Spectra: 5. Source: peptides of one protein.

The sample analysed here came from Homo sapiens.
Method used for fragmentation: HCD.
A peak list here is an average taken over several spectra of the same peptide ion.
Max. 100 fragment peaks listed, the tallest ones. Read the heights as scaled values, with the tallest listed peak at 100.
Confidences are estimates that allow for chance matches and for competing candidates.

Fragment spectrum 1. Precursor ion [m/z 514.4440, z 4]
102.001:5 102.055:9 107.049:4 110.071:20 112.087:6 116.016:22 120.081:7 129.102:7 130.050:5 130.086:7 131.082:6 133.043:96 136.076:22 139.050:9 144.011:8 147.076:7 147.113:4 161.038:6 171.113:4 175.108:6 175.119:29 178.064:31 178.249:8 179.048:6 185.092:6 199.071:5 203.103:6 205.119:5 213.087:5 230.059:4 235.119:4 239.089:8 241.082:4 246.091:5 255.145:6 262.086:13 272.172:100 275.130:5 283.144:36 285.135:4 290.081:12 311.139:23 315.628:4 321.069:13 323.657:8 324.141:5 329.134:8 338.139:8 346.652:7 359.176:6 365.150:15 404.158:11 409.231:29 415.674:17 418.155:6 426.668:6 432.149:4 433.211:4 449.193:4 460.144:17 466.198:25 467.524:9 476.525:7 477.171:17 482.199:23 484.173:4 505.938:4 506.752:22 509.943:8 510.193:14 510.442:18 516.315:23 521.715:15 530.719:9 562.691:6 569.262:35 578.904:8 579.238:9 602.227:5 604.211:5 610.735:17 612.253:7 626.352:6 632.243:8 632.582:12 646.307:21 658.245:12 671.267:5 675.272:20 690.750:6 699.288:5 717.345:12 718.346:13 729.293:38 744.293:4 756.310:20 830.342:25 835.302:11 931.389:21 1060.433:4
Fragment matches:
- 175.119: y1 +R
- 272.172: y2 +P
- 409.231: y3 +H
- 205.119: y3++
- 569.262: y4 +C(cam)
- 285.135: y4++
- 729.293: y5 +C(cam)
- 365.150: y5++
- 830.342: y6 +T
- 415.674: y6++
- 931.389: y7 +T
- 466.198: y7++
- 1060.433: y8 +E
- 530.719: y8++
- 610.735: y9++ +C(cam)
- 690.750: y10++ +C(cam)
- 578.904: y13+++ +RPT
- 632.243: y14+++ +C(cam)
- 321.069: b2 +C(cam)C(cam)
- 477.171: b3 +R
- 239.089: b3++
- 675.272: b5 +PT
- 338.139: b5++
- 835.302: b6 +C(cam)
- 418.155: b6++
- 562.691: b8++ +C(cam)E
- 255.145: y2-NH3
- 521.715: y8-H2O++
- 602.227: y9-NH3++
- 460.144: b3-NH3
- 658.245: b5-NH3
- 329.134: b5-H2O++
- 604.211: b9-H2O++
- 133.043: a1
- 509.943: precursor-H2O++++
- 510.193: precursor-NH3++++
- 175.108: internal TT-CO
- 185.092: internal TT-H2O
- 203.103: internal TT
- 235.119: internal HP
- 262.086: internal TC(cam)
- 290.081: internal C(cam)E
- 102.055: immonium E
- 110.071: immonium H
- 112.087: immonium R-NH3
- 510.442: precursor-NH3++++ isotope
- 579.238: y13+++ isotope
- 632.582: y14+++ isotope
Top candidate: C(cam)C(cam)RPTC(cam)C(cam)ETTC(cam)C(cam)HPR
Confidence: 0.99

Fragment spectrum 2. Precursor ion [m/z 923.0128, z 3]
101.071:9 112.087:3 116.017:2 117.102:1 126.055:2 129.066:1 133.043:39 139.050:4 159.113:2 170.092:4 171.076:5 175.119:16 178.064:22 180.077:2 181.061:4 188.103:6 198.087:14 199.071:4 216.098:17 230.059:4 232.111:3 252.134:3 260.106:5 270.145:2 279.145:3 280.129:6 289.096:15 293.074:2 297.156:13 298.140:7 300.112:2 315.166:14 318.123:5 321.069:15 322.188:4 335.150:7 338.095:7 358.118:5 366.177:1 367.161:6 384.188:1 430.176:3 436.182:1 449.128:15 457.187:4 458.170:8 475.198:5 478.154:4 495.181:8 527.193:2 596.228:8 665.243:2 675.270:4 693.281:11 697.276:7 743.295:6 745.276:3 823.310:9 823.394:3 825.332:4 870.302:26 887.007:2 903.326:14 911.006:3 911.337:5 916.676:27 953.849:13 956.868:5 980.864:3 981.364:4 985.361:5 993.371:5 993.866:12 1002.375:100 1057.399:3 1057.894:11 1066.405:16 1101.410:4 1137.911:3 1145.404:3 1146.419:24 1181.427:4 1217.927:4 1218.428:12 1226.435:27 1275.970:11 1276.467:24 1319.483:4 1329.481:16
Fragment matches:
- 175.119: y1 +R
- 335.150: y2 +C(cam)
- 495.181: y3 +C(cam)
- 596.228: y4 +T
- 697.276: y5 +T
- 825.332: y6 +Q
- 985.361: y7 +C(cam)
- 1145.404: y8 +C(cam)
- 1329.481: y10 +PS
- 665.243: y10++
- 743.295: y11++ +R
- 823.310: y12++ +C(cam)
- 903.326: y13++ +C(cam)
- 953.849: y14++ +T
- 1276.467: y19++
- 216.098: b2 +SQ
- 318.123: y2-NH3
- 478.154: y3-NH3
- 198.087: b2-H2O
- 199.071: b2-NH3
- 188.103: a2
- 449.128: internal C(cam)C(cam)Q
- 101.071: immonium Q
- 112.087: immonium R-NH3
- 133.043: immonium C(cam)
Top candidate: SQDLC(cam)QETC(cam)C(cam)RPSC(cam)C(cam)QTTC(cam)C(cam)R
Confidence: 0.99

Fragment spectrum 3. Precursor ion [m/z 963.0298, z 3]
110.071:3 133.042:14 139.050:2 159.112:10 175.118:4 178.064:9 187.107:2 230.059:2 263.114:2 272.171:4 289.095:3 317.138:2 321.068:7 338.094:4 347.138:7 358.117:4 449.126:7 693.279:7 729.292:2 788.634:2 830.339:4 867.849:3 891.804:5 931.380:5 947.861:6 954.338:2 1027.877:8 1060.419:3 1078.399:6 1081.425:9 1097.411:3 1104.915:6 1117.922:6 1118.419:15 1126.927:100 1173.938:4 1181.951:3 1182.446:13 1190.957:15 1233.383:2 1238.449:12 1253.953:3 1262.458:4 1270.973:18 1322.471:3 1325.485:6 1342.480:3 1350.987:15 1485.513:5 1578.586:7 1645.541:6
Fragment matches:
- 175.118: y1 +R
- 272.171: y2 +P
- 729.292: y5 +C(cam)C(cam)H
- 830.339: y6 +T
- 931.380: y7 +T
- 1060.419: y8 +E
- 1578.586: y12
- 867.849: y13++ +R
- 947.861: y14++ +C(cam)
- 1027.877: y15++ +C(cam)
- 1078.399: y16++ +T
- 1126.927: y17++ +P
- 1190.957: y18++ +Q
- 1270.973: y19++ +C(cam)
- 1350.987: y20++ +C(cam)
- 187.107: b2 +SV
- 347.138: b3 +C(cam)
- 1117.922: y17-H2O++
- 1118.419: y17-NH3++
- 1181.951: y18-H2O++
- 1182.446: y18-NH3++
- 1262.458: y19-NH3++
- 1342.480: y20-NH3++
- 159.112: a2
- 289.095: internal C(cam)Q
- 317.138: internal C(cam)R
- 321.068: internal C(cam)C(cam)
- 449.126: internal C(cam)C(cam)Q
- 110.071: immonium H
- 133.042: immonium C(cam)
Top candidate: SVC(cam)C(cam)QPTC(cam)C(cam)RPTC(cam)C(cam)ETTC(cam)C(cam)HPR
Confidence: 0.99

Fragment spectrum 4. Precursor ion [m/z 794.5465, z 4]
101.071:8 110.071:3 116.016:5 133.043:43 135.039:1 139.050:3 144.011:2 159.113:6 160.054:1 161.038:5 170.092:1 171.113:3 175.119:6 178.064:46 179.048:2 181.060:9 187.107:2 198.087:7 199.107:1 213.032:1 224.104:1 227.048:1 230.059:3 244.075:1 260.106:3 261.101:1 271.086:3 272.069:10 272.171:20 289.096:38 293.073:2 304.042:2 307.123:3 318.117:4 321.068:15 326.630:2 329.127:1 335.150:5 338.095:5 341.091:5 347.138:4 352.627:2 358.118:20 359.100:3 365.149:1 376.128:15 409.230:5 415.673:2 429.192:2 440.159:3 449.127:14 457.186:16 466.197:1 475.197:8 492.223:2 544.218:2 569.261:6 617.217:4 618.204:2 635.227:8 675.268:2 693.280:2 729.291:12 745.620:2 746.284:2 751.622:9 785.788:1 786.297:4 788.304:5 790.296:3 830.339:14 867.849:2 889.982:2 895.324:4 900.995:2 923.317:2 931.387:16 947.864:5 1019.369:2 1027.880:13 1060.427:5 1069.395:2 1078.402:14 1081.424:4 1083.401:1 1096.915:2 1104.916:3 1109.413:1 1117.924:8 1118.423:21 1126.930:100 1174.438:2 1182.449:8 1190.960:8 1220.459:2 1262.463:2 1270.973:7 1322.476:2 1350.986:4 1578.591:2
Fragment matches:
- 175.119: y1 +R
- 272.171: y2 +P
- 409.230: y3 +H
- 569.261: y4 +C(cam)
- 729.291: y5 +C(cam)
- 365.149: y5++
- 830.339: y6 +T
- 415.673: y6++
- 931.387: y7 +T
- 466.197: y7++
- 1060.427: y8 +E
- 1220.459: y9 +C(cam)
- 1578.591: y12 +PTC(cam)
- 867.849: y13++ +R
- 947.864: y14++ +C(cam)
- 1027.880: y15++ +C(cam)
- 1078.402: y16++ +T
- 1126.930: y17++ +P
- 751.622: y17+++
- 1190.960: y18++ +Q
- 1270.973: y19++ +C(cam)
- 1350.986: y20++ +C(cam)
- 900.995: y20+++
- 289.096: b2 +C(cam)Q
- 376.128: b3 +S
- 475.197: b4 +V
- 635.227: b5 +C(cam)
- 923.317: b7 +C(cam)Q
- 1019.369: y15-NH3++
- 1069.395: y16-H2O++
- 1117.924: y17-H2O++
- 1118.423: y17-NH3++
- 1182.449: y18-NH3++
- 1262.463: y19-NH3++
- 271.086: b2-H2O
- 272.069: b2-NH3
- 358.118: b3-H2O
- 359.100: b3-NH3
- 457.186: b4-H2O
- 617.217: b5-H2O
- 618.204: b5-NH3
- 133.043: a1
- 261.101: a2
- 895.324: a7
- 790.296: precursor-NH3++++
- 159.113: internal SV-CO
- 171.113: internal PT-CO
- 187.107: internal SV
- 199.107: internal PT
- 260.106: internal VC(cam)
- 293.073: internal C(cam)C(cam)-CO
- 321.068: internal C(cam)C(cam)
- 329.127: internal SVC(cam)-H2O
- 347.138: internal SVC(cam)
- 449.127: internal C(cam)C(cam)Q
- 675.268: internal PTC(cam)C(cam)R
- 101.071: immonium Q
- 110.071: immonium H
Top candidate: C(cam)QSVC(cam)C(cam)QPTC(cam)C(cam)RPTC(cam)C(cam)ETTC(cam)C(cam)HPR
Confidence: 0.99

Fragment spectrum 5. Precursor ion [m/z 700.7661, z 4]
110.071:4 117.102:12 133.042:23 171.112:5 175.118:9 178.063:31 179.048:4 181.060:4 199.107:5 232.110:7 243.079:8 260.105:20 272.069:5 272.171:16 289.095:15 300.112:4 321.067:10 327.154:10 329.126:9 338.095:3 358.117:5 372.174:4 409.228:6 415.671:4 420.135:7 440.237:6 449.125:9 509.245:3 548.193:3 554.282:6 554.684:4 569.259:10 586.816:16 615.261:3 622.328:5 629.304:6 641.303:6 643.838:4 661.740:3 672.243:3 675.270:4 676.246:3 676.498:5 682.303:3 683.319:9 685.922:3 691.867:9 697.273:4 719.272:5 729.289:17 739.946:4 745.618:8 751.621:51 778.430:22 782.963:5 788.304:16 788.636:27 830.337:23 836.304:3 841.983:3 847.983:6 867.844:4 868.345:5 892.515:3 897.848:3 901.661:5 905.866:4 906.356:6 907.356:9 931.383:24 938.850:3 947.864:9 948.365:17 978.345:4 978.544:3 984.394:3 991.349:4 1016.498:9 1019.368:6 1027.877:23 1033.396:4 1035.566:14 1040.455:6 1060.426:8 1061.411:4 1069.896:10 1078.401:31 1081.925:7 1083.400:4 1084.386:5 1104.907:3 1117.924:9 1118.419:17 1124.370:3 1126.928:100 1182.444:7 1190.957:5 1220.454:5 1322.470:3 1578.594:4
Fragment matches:
- 175.118: y1 +R
- 272.171: y2 +P
- 409.228: y3 +H
- 569.259: y4 +C(cam)
- 729.289: y5 +C(cam)
- 830.337: y6 +T
- 415.671: y6++
- 931.383: y7 +T
- 1060.426: y8 +E
- 1220.454: y9 +C(cam)
- 1578.594: y12 +PTC(cam)
- 867.844: y13++ +R
- 947.864: y14++ +C(cam)
- 1027.877: y15++ +C(cam)
- 1078.401: y16++ +T
- 719.272: y16+++
- 1126.928: y17++ +P
- 751.621: y17+++
- 1190.957: y18++ +Q
- 260.105: b2 +VC(cam)
- 420.135: b3 +C(cam)
- 548.193: b4 +Q
- 938.850: y14-H2O++
- 1019.368: y15-NH3++
- 1069.896: y16-NH3++
- 1117.924: y17-H2O++
- 1118.419: y17-NH3++
- 1182.444: y18-NH3++
- 232.110: a2
- 171.112: internal PT-CO
- 199.107: internal PT
- 289.095: internal C(cam)Q
- 321.067: internal C(cam)C(cam)
- 449.125: internal C(cam)C(cam)Q
- 675.270: internal PTC(cam)C(cam)R
- 110.071: immonium H
- 133.042: immonium C(cam)
- 868.345: y13++ isotope
- 948.365: y14++ isotope
Top candidate: VC(cam)C(cam)QPTC(cam)C(cam)RPTC(cam)C(cam)ETTC(cam)C(cam)HPR
Confidence: 0.99

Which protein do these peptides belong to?
Keratin-associated protein 4-7 (KRTAP4-7, Q9BYR0).

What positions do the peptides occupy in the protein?
SQDLCQETCCRPSCCQTTCCR (16-36), CQSVCCQPTCCRPTCCETTCCHPR (55-78), SVCCQPTCCRPTCCETTCCHPR (57-78), VCCQPTCCRPTCCETTCCHPR (58-78), CCRPTCCETTCCHPR (64-78).

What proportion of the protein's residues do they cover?
They cover 45 of 155 residues (29%).